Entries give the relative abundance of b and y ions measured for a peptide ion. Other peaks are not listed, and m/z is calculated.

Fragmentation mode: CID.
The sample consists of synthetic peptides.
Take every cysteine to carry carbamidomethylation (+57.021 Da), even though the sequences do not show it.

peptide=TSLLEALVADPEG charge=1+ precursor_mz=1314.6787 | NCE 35
1. 1013.515=100 (y10)
2. 827.487=64 (b8)
3. 898.524=46 (b9)
4. 728.419=23 (b7)
5. 1239.647=14 (b12)
6. 615.335=7 (b6)
7. 700.351=7 (y7)
8. 900.431=4 (y9)
9. 544.298=2 (b5)
10. 587.267=2 (y6)
11. 771.388=2 (y8)
12. 1110.604=2 (b11)

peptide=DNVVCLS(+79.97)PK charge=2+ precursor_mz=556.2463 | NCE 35
1. 783.347=100 (y6)
2. 684.279=47 (y5)
3. 411.164=42 (y3)
4. 230.077=41 (b2)
5. 329.146=39 (b3)
6. 498.733=37 (y8++)
7. 428.214=31 (b4)
8. 524.248=27 (y4)
9. 441.711=24 (y7++)
10. 882.415=22 (y7)
11. 701.329=16 (b6)
12. 588.245=8 (b5)
13. 244.166=6 (y2)
14. 965.380=5 (b8)
15. 262.628=4 (y4++)
16. 342.643=3 (y5++)
17. 868.327=3 (b7)
18. 392.177=1 (y6++)

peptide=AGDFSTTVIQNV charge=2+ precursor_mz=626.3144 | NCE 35
1. 473.272=100 (y4)
2. 779.357=85 (b8)
3. 892.441=68 (b9)
4. 360.188=38 (y3)
5. 1020.500=29 (b10)
6. 572.340=22 (y5)
7. 673.388=21 (y6)
8. 232.129=16 (y2)
9. 680.289=15 (b7)
10. 579.241=14 (b6)
11. 861.468=12 (y8)
12. 391.161=9 (b4)
13. 478.193=9 (b5)
14. 1134.543=9 (b11)
15. 774.436=8 (y7)
16. 244.093=4 (b3)

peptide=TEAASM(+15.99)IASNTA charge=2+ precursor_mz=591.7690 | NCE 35
1. 463.215=100 (y5)
2. 791.360=90 (b8)
3. 720.323=73 (b7)
4. 392.178=37 (y4)
5. 576.299=33 (y6)
6. 878.392=24 (b9)
7. 723.334=18 (y7)
8. 607.239=16 (b6)
9. 810.366=16 (y8)
10. 992.435=14 (b10)
11. 881.403=12 (y9)
12. 373.172=10 (b4)
13. 460.204=10 (b5)
14. 305.146=8 (y3)
15. 191.103=6 (y2)
16. 302.135=6 (b3)